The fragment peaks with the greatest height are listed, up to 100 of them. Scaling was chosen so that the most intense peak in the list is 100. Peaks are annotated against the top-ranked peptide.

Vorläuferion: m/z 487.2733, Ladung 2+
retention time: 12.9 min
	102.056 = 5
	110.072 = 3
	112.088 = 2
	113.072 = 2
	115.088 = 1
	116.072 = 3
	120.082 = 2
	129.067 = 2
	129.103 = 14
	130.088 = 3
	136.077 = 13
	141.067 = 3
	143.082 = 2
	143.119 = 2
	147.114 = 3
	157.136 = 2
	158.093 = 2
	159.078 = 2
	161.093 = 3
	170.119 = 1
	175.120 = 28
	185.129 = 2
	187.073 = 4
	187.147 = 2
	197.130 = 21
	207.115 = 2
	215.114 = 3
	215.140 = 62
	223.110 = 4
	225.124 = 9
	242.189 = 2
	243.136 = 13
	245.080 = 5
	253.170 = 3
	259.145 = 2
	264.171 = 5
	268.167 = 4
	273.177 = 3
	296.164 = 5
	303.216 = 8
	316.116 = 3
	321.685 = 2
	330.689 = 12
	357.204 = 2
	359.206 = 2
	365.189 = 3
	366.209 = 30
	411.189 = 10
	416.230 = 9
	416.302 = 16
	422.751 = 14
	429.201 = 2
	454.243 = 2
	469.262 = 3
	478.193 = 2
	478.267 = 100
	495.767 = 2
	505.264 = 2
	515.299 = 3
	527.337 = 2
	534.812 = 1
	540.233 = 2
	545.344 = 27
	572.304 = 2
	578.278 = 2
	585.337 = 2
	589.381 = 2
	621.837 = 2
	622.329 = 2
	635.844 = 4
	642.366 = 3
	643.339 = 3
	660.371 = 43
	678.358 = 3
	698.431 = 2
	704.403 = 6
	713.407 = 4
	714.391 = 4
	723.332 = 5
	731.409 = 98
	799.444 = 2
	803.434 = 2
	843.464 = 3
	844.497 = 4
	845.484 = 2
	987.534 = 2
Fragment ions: 102.06 a1, 112.09 R-17 immonium, 157.14 int. LA-28, 158.09 y1-17, 159.08 int. AD-28, 175.12 y1, 185.13 int. LA, 187.07 int. AD, 215.14 a2, 225.12 b2-18, 242.19 int. LK, 243.14 b2, 245.08 int. DE, 264.17 y4-18^2, 273.18 y4^2, 296.16 b3-18, 303.22 y2, 316.12 int. ADE, 321.69 y5-18^2, 330.69 y5^2, 357.20 y6-18^2, 366.21 y6^2, 411.19 b4-18, 416.30 y3, 422.75 y7^2, 429.20 b4, 478.27 precursor-18^2, 527.34 y4-18, 540.23 b5-18, 545.34 y4, 642.37 y5-18, 660.37 y5, 714.39 y6-17, 731.41 y6, 844.50 y7
Match: ELADELKR
Estimated confidence: 99%
Modifications: none
Molecular formula: C41H72N12O15
Matched intensity: 76%
Backbone bonds with an ion: 7 of 7
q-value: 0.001
Source protein: Uncharacterized protein (C3Y92_19355, A0A4P6I5D8)
Residues: 180-187
Residues whose order the peaks leave open: none

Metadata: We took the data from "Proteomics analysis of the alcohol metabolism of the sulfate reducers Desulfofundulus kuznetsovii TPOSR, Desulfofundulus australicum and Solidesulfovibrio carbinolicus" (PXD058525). Sample conditions: material: cells; genotype: wild type; treatment: electron donor: ethanol; dose: 20 mM; medium: sulfate basal medium with cobalt and vitamin B12; time: mid-exponential phase. Digestion enzyme: trypsin. The mass spectrometer used was Orbitrap Exploris 480, with HCD as the fragmentation method.